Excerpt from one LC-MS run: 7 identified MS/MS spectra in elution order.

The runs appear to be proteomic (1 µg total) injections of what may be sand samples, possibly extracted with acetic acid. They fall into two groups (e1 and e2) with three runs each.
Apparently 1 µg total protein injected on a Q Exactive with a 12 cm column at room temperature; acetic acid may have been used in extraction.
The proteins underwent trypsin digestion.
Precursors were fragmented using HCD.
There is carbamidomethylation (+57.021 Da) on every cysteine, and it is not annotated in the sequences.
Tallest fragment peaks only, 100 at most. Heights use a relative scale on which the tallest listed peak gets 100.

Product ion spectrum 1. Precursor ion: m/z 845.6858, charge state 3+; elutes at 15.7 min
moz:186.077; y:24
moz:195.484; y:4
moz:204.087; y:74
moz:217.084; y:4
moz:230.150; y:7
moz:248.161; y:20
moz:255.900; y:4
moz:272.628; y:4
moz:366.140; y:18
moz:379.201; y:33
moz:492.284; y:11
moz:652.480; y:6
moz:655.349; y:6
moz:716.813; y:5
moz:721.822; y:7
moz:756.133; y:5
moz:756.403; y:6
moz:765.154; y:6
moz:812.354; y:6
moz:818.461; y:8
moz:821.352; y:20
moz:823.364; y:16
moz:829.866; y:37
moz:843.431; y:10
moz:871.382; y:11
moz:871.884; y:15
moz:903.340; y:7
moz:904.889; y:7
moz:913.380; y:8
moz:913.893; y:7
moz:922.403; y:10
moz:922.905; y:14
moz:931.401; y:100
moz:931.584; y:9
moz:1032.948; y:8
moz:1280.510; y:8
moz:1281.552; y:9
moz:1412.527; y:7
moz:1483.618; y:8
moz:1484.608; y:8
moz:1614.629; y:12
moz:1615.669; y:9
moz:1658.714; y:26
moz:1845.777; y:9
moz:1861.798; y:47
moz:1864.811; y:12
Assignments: 248.161 = y2; 379.201 = y3; 492.284 = y4; 655.349 = y5; 756.403 = y6; 843.431 = y7; 721.822 = y12++; 217.084 = b2; 903.340 = b8; 1280.510 = b11; 230.150 = y2-H2O; 186.077 = HexNAc-H2O oxonium; 204.087 = HexNAc oxonium; 366.140 = HexHexNAc oxonium; 829.866 = Y0++; 931.401 = Y1++; 1032.948 = Y2++; 1658.714 = Y0; 1861.798 = Y1
Peptide call: TDSTCNHSTYIMTK with an N-glycan of about 876 Da, composition not settled
Estimated confidence: fairly confident
Alternative assignments: none in contention

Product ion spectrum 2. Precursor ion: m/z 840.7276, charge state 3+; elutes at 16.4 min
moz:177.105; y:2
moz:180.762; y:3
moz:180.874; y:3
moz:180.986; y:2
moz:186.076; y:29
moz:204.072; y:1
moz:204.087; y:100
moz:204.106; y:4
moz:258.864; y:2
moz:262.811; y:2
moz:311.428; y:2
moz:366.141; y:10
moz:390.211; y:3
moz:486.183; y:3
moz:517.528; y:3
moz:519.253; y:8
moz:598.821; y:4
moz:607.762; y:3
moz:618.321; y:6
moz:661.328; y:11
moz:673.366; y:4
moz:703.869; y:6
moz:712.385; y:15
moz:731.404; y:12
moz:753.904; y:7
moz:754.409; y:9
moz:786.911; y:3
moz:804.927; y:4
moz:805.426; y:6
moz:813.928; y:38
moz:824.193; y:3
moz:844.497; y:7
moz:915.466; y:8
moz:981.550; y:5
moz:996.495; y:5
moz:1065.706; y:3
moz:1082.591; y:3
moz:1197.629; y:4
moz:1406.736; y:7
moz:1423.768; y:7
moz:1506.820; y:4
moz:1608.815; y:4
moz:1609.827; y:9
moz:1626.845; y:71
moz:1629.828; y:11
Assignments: 390.211 = y3; 519.253 = y4; 618.321 = y5; 731.404 = y6; 844.497 = y7; 981.550 = y8; 1082.591 = y9; 598.821 = y10++; 186.076 = HexNAc-H2O oxonium; 204.087 = HexNAc oxonium; 366.141 = HexHexNAc oxonium; 712.385 = Y0++; 813.928 = Y1++; 915.466 = Y2++; 996.495 = Y3++; 1423.768 = Y0; 1626.845 = Y1
Peptide call: IN(HexNAc3Hex3)NTHIIVEQSR as its M+1 isotope
Estimated confidence: fairly confident
Alternative assignments: none in contention
Monoisotopic mass: 2518.1545 Da

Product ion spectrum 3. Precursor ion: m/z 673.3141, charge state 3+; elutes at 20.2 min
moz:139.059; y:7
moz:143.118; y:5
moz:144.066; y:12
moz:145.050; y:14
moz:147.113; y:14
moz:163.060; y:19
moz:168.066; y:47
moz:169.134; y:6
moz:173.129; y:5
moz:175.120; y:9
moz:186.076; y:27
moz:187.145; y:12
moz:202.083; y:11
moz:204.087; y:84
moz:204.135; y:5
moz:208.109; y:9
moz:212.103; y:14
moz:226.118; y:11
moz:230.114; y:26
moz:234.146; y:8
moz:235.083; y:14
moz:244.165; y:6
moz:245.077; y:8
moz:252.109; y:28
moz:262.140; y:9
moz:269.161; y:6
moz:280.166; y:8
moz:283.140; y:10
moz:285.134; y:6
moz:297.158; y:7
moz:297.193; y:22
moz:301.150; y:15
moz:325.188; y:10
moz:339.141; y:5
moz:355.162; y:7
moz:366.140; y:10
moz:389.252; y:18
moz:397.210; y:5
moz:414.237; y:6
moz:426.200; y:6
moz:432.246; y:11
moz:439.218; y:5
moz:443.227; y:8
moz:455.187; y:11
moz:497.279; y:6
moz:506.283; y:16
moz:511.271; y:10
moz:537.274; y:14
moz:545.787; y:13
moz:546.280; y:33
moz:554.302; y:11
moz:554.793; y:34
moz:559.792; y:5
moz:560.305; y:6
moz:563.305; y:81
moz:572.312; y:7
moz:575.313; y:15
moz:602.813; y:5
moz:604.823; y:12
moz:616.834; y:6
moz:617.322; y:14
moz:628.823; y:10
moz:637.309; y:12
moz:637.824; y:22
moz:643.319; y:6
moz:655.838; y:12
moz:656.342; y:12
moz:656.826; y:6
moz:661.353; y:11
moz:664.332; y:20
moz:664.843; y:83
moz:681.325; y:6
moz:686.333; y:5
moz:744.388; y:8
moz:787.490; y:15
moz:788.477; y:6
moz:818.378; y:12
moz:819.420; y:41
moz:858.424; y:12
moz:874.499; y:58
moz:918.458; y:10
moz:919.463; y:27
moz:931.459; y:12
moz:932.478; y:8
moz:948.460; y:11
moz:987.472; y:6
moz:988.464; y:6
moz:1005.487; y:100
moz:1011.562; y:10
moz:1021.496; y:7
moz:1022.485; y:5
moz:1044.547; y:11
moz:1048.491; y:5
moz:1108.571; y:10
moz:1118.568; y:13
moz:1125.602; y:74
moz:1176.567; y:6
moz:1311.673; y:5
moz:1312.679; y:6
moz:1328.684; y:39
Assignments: 175.120 = y1; 389.252 = y3; 575.313 = y5; 874.499 = y8; 1011.562 = y9; 506.283 = y9++; 252.109 = b2; 339.141 = b3; 497.279 = y9-H2O++; 235.083 = b2-NH3; 144.066 = HexNAc fragment oxonium; 168.066 = HexNAc-2H2O oxonium; 186.076 = HexNAc-H2O oxonium; 204.087 = HexNAc oxonium; 366.140 = HexHexNAc oxonium; 563.305 = Y0++; 664.843 = Y1++; 1125.602 = Y0; 1328.684 = Y1
Peptide call: N(HexNAc2Hex3)HSIVADITR
Estimated confidence: fairly confident
Alternative assignments: none in contention
Monoisotopic mass: 2016.9110 Da

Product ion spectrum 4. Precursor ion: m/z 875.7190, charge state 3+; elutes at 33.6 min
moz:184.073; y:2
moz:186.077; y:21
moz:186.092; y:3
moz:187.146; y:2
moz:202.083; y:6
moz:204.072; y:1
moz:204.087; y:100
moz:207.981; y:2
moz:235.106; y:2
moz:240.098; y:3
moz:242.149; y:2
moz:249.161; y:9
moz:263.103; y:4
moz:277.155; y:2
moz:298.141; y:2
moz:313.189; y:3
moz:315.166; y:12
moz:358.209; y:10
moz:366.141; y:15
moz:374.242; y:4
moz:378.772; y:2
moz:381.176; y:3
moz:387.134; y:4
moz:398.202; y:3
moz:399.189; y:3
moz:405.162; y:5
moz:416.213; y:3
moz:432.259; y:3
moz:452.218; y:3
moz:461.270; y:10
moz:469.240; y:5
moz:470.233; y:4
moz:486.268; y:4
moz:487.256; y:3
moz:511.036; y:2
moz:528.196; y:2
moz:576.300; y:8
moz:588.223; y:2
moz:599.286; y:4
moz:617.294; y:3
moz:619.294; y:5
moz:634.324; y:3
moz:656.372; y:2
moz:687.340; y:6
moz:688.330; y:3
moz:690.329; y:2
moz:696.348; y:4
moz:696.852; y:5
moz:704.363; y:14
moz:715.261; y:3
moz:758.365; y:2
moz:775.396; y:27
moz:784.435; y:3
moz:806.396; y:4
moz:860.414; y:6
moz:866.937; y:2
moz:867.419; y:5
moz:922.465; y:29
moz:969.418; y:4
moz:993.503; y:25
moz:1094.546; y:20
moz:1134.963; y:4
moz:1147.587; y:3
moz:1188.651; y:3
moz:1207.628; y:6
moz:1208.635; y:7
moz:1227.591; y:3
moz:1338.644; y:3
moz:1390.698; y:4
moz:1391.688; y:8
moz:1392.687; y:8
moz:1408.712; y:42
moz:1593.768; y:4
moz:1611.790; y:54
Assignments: 374.242 = y3; 461.270 = y4; 576.300 = y5; 704.363 = y6; 775.396 = y7; 922.465 = y8; 993.503 = y9; 1094.546 = y10; 1207.628 = y11; 202.083 = b2; 315.166 = b3; 416.213 = b4; 487.256 = b5; 634.324 = b6; 758.365 = y7-NH3; 184.073 = b2-H2O; 298.141 = b3-NH3; 398.202 = b4-H2O; 399.189 = b4-NH3; 469.240 = b5-H2O; 470.233 = b5-NH3; 617.294 = b6-NH3; 687.340 = b7-H2O; 688.330 = b7-NH3; 186.077 = HexNAc-H2O oxonium; 204.087 = HexNAc oxonium; 366.141 = HexHexNAc oxonium; 528.196 = Hex2HexNAc oxonium; 806.396 = Y1++; 1408.712 = Y0; 1611.790 = Y1; 1208.635 = y11 isotope
Peptide call: SN(HexNAc2Hex5)LTAFAQDSNIK
Estimated confidence: fairly confident
Alternative assignments: none in contention
Monoisotopic mass: 2624.1223 Da

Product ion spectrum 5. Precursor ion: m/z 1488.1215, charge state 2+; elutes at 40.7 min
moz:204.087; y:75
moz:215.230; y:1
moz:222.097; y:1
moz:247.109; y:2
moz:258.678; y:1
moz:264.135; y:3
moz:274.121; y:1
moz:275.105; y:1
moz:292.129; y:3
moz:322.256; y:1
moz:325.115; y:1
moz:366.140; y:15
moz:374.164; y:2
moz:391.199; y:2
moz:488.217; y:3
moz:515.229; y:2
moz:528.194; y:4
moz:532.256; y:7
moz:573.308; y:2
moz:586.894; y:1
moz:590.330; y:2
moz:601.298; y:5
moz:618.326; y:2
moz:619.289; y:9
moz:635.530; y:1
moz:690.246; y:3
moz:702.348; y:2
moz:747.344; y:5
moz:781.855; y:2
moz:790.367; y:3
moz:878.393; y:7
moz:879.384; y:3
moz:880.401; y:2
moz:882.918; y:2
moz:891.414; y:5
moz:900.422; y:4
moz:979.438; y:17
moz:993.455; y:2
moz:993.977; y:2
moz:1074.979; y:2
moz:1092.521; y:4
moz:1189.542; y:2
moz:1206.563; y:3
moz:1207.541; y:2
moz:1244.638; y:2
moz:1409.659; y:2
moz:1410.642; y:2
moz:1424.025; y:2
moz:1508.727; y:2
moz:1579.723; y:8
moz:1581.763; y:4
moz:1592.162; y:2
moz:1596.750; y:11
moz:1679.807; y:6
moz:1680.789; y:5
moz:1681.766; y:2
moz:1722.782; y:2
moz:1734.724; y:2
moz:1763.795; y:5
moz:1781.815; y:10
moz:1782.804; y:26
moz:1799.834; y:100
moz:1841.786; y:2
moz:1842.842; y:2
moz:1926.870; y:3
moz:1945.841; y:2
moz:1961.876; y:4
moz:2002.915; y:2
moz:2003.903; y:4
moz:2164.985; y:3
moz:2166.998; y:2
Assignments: 532.256 = y4; 619.289 = y5; 747.344 = y6; 878.393 = y7; 979.438 = y8; 1092.521 = y9; 1206.563 = y10; 292.129 = b2; 391.199 = b3; 618.326 = b5; 515.229 = y4-NH3; 1189.542 = y10-NH3; 274.121 = b2-H2O; 275.105 = b2-NH3; 488.217 = b4-NH3; 601.298 = b5-NH3; 702.348 = b6-NH3; 264.135 = a2; 590.330 = a5; 204.087 = HexNAc oxonium; 366.140 = HexHexNAc oxonium; 528.194 = Hex2HexNAc oxonium; 900.422 = Y1++; 1596.750 = Y0; 1799.834 = Y1; 2002.915 = Y2; 2164.985 = Y3; 2003.903 = Y2 isotope
Peptide call: QYVN(HexNAc2Hex6)ITMQSPMER
Estimated confidence: fairly confident
Alternative assignments: none in contention
Monoisotopic mass: 2974.2193 Da

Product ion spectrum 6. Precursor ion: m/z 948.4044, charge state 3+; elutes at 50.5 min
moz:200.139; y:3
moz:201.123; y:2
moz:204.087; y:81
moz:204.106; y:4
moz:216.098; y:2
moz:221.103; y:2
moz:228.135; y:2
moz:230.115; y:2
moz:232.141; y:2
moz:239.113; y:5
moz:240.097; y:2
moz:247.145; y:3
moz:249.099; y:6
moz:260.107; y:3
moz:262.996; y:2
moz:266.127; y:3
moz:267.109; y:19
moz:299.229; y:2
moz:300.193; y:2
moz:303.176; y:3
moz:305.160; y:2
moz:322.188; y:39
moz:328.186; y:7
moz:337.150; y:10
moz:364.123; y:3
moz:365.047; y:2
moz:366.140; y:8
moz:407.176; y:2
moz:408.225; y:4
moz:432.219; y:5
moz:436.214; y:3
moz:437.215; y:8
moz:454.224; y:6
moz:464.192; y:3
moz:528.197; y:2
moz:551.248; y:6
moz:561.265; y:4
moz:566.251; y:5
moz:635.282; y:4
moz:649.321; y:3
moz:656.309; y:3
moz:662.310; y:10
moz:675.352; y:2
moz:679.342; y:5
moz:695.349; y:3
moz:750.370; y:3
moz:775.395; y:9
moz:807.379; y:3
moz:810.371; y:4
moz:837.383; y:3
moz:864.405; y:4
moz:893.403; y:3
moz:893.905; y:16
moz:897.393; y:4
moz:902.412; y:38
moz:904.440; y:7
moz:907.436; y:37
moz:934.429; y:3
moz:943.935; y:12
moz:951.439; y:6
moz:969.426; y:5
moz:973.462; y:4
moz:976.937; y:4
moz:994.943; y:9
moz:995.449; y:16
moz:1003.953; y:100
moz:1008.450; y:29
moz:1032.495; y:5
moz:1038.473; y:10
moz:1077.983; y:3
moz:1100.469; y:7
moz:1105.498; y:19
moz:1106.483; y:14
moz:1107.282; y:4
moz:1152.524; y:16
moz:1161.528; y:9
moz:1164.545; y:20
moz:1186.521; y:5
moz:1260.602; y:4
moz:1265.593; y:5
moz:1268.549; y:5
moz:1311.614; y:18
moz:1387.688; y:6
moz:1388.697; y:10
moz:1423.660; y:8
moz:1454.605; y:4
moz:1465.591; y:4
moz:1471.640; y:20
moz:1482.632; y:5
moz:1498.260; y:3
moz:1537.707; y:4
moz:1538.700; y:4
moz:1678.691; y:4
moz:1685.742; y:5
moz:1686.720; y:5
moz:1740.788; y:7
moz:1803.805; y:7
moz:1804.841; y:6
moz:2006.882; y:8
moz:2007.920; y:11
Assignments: 322.188 = y2; 437.215 = y3; 566.251 = y4; 679.342 = y5; 810.371 = y6; 907.436 = y7; 454.224 = y7++; 1038.473 = y8; 1152.524 = y9; 1265.593 = y10; 1423.660 = y12; 1537.707 = y13; 267.109 = b2; 897.393 = b8; 1482.632 = b13; 305.160 = y2-NH3; 662.310 = y5-NH3; 249.099 = b2-H2O; 364.123 = b3-NH3; 635.282 = b6-NH3; 1465.591 = b13-NH3; 239.113 = a2; 204.087 = HexNAc oxonium; 366.140 = HexHexNAc oxonium; 528.197 = Hex2HexNAc oxonium; 902.412 = Y0++; 1003.953 = Y1++; 1105.498 = Y2++; 1186.521 = Y3++; 1803.805 = Y0; 2006.882 = Y1; 200.139 = internal-IN-CO; 228.135 = internal-IN; 1538.700 = y13 isotope
Peptide call: HENGTINMPMIEDFR, glycosylated (about 1038 Da of glycan, composition uncertain), taking the precursor as the M+1 isotope peak
Estimated confidence: fairly confident
Alternative assignments: none in contention

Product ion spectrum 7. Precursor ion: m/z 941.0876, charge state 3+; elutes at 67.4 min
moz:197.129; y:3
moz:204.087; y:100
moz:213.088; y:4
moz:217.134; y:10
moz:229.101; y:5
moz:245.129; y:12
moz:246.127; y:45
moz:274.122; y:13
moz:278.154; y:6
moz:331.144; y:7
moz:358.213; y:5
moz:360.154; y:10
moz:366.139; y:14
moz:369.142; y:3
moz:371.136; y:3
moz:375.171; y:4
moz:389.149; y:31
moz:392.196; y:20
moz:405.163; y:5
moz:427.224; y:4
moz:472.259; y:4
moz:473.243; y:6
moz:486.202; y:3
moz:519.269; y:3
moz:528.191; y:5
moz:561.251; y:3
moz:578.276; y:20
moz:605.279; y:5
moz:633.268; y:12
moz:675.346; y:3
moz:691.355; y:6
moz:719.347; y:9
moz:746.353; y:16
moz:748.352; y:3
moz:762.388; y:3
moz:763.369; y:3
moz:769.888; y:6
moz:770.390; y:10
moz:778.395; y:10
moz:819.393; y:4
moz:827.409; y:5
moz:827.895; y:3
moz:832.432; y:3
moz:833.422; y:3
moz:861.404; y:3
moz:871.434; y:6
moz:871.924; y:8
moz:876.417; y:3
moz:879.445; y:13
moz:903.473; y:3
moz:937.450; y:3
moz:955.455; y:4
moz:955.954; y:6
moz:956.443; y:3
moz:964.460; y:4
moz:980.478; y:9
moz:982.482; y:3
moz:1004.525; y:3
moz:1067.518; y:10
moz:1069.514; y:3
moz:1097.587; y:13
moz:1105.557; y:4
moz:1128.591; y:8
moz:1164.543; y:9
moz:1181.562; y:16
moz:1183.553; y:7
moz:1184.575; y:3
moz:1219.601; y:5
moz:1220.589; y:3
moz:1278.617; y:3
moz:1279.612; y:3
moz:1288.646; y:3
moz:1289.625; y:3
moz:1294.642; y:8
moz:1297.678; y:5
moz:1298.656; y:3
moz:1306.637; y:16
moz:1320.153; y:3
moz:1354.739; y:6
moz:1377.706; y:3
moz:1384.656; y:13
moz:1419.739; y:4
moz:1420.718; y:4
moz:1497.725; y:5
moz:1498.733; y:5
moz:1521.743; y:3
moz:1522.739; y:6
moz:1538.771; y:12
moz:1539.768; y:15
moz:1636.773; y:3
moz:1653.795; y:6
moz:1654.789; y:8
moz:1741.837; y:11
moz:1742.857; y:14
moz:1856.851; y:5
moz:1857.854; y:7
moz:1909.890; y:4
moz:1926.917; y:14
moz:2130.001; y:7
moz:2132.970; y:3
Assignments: 278.154 = y2; 392.196 = y3; 578.276 = y4; 691.355 = y5; 778.395 = y6; 879.445 = y7; 980.478 = y8; 1067.518 = y9; 1181.562 = y10; 1294.642 = y11; 1538.771 = y13; 769.888 = y13++; 1653.795 = y14; 827.409 = y14++; 274.122 = b2; 389.149 = b3; 486.202 = b4; 633.268 = b5; 746.353 = b6; 375.171 = y3-NH3; 561.251 = y4-NH3; 1164.543 = y10-NH3; 1521.743 = y13-NH3; 1636.773 = y14-NH3; 371.136 = b3-H2O; 246.127 = a2; 605.279 = a5; 204.087 = HexNAc oxonium; 366.139 = HexHexNAc oxonium; 528.191 = Hex2HexNAc oxonium; 1926.917 = Y0; 2130.001 = Y1; 213.088 = internal-DP; 217.134 = internal-PF-CO; 245.129 = internal-PF; 358.213 = internal-PFI; 360.154 = internal-DPF; 472.259 = internal-PFIN; 473.243 = internal-IDPF; 770.390 = y13++ isotope; 1522.739 = y13-NH3 isotope; 1539.768 = y13 isotope; 1654.789 = y14 isotope
Peptide call: CIDPFIN(HexNAc2Hex3)STTSLWNMK as its M+2 isotope
Estimated confidence: fairly confident
Alternative assignments: none in contention
Monoisotopic mass: 2818.2188 Da